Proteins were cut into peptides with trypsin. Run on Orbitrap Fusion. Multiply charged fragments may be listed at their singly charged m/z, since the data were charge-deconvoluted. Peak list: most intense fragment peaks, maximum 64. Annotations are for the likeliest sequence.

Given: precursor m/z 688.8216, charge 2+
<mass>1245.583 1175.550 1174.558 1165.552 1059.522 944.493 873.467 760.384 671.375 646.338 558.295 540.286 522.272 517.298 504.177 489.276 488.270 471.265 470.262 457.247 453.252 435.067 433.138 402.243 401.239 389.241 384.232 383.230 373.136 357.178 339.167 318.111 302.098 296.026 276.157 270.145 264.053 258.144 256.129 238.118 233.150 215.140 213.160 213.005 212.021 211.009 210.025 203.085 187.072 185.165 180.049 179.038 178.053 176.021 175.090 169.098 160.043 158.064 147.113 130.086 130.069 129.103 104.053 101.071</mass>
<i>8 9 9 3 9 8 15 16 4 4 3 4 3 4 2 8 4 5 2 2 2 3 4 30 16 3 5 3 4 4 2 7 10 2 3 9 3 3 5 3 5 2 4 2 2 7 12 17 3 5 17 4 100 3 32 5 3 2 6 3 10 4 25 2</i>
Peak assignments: 101.07 -> imm(Q), 104.05 -> imm(M), 129.10 -> y1-H2O, 130.09 -> y1-NH3, 147.11 -> y1, 175.09 -> a2, 203.09 -> b2, 258.14 -> y2-H2O, 276.16 -> y2, 302.10 -> int. ADD, 318.11 -> b3, 339.17 -> int. LNE-H2O, 357.18 -> int. LNE, 373.14 -> int. ADDA, 389.24 -> y3, 433.14 -> b4, 504.18 -> b5, 517.30 -> y4, 646.34 -> y5, 760.38 -> y6, 873.47 -> y7, 944.49 -> y8, 1059.52 -> y9, 1174.56 -> y10, 1245.58 -> y11
Proposed sequence: MADDALNEQLEK
Est. probability: 0.99
Competing matches: n/a
Modified residues: none
Chemical formula: C56H93N15O23S
Bond coverage: 11 of 11
Order taken from the database: none